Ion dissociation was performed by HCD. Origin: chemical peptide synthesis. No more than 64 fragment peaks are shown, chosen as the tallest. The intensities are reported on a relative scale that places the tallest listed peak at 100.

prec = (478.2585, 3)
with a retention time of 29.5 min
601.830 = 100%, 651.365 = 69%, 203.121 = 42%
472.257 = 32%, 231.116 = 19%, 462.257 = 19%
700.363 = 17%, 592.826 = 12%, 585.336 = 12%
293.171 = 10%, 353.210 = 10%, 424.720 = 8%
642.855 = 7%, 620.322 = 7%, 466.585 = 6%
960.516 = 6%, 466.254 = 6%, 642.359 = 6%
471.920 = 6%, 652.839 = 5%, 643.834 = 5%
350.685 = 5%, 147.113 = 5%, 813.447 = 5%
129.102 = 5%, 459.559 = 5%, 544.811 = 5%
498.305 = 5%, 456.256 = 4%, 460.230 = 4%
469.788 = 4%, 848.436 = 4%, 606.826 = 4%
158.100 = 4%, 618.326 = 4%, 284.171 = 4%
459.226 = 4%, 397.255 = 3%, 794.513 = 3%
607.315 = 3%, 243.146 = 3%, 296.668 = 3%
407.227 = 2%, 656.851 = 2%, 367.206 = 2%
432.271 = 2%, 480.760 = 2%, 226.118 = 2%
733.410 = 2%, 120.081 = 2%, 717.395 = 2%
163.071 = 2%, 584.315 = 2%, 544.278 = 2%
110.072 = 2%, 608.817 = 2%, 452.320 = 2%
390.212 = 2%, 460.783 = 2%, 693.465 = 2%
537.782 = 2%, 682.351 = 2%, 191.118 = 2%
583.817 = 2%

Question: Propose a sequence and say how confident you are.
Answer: MVNKFLDSTLHK
Confidence: high, 99%

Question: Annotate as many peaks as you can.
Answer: Imm-H (110.072), Imm-F (120.081), y_1-H2O (129.102), y_1 (147.113), a_2 (203.121), b_2 (231.116), internal NK (243.146), y_2 (284.171), y_5++ (293.171), y_6++ (350.685), b_6++ (367.206), internal NKF (390.212), y_3 (397.255), y_7++ (407.227), b_7++ (424.720), prec-H2O+++ (472.257), y_8++ (480.760), y_4 (498.305), y_9++ (544.811), y_5 (585.336), y_10-H2O++ (592.826), y_10++ (601.830), b_5 (620.322), y_11-H2O++ (642.359), y_11-NH3++ (642.855), b_11++ (643.834), y_11++ (651.365), y_6-H2O (682.351), y_6 (700.363), b_6 (733.410), y_7 (813.447), b_7 (848.436), y_8 (960.516)

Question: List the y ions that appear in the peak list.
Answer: y1, y2, y3, y4, y5, y6, y7, y8, y9, y10 and y11.